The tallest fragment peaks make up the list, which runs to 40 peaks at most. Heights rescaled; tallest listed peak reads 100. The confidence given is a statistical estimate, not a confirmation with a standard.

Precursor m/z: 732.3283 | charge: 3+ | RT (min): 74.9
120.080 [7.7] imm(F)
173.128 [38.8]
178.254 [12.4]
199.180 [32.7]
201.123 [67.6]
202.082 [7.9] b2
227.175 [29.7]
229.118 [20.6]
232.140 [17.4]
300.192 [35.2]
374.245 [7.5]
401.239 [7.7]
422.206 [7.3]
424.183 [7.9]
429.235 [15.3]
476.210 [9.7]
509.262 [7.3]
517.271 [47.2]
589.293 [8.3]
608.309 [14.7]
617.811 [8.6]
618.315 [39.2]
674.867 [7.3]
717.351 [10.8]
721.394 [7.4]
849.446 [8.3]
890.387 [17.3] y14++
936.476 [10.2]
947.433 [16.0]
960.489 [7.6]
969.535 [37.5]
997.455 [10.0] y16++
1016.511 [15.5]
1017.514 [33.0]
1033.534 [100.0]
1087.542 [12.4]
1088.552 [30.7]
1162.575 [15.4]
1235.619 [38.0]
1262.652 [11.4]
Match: NSTIEMTFHESQEFHETK (0.35)
Precursor neutral mass: 2193.963 Da

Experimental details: Peptides were produced with trypsin as the protease. The peptide ions were fragmented by HCD.